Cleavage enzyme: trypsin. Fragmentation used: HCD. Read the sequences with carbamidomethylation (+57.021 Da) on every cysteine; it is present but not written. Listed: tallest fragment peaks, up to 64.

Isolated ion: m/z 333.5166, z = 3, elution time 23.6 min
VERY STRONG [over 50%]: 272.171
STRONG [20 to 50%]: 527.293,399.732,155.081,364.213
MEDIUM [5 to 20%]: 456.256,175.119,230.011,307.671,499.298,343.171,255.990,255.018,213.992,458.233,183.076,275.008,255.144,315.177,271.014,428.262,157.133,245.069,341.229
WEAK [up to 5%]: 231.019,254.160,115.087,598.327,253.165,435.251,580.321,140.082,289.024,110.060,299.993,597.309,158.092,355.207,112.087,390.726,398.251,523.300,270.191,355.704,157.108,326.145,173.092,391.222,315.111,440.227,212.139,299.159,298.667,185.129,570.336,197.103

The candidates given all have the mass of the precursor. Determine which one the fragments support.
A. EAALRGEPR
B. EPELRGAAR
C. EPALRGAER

A fits best.

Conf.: near certain, 99%
Explained peaks:
mz,ion
175.12,y1
272.17,y2
458.23,y4
307.67,y5++
364.21,y6++
399.73,y7++
435.25,y8++
598.33,b6
157.11,y1-H2O
158.09,y1-NH3
254.16,y2-H2O
255.14,y2-NH3
440.23,y4-H2O
597.31,y5-NH3
298.67,y5-H2O++
299.16,y5-NH3++
355.21,y6-H2O++
390.73,y7-H2O++
391.22,y7-NH3++
183.08,b2-H2O
523.30,b5-H2O
580.32,b6-H2O
173.09,a2
570.34,a6
157.13,int. AL-CO
185.13,int. AL
270.19,int. LR
341.23,int. ALR
343.17,int. RGE
398.25,int. ALRG
456.26,int. LRGE
112.09,imm R-NH3